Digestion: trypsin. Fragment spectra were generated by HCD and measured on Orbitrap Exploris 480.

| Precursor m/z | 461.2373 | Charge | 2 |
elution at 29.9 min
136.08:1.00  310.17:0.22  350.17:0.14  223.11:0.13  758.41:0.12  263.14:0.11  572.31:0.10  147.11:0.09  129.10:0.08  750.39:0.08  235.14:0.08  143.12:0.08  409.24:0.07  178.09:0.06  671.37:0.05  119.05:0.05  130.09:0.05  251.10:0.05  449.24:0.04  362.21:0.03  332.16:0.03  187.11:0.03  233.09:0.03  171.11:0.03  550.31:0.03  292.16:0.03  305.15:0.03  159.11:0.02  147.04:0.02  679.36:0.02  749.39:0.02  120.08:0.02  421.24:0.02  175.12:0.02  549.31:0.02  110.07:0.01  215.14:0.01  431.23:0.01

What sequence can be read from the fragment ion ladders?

Taking the precursor at m/z 461.2373 with its charge of 2+, we get a neutral mass of 920.460 Da.

y ladder (C-terminus first), start = water + proton (19.018):
y1 147.11: +128.09 = K
y2 310.17: +163.06 = Y
y3 409.24: +99.07 = V
y4 572.31: +163.07 = Y
y5 671.37: +99.06 = V
y6 758.41: +87.04 = S
What remains between the final y ion and the whole peptide (MH+)? 163.06 = Y

b ions: N-terminus first, starting mass one proton (1.007):
b2 251.10: +250.09 = a gap consistent with C + F, or S + Y
b3 350.17: +99.07 = V

We match the spectrum to YSVYVYK, calculated mass 920.464 Da.

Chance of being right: 99%
Explained peaks:
m/z 136.08: Imm-Y
m/z 310.17: y2
m/z 350.17: b3
m/z 223.11: a2
m/z 758.41: y6
m/z 263.14: internal-VY
m/z 572.31: y4
m/z 147.11: y1
m/z 129.10: y1-H2O
m/z 235.14: internal-VY-CO
m/z 409.24: y3
m/z 671.37: y5
m/z 130.09: y1-NH3
m/z 251.10: b2
m/z 449.24: internal-SVYV
m/z 362.21: internal-VYV
m/z 332.16: b3-H2O
m/z 187.11: internal-SV
m/z 233.09: b2-H2O
m/z 292.16: y2-H2O
m/z 159.11: internal-SV-CO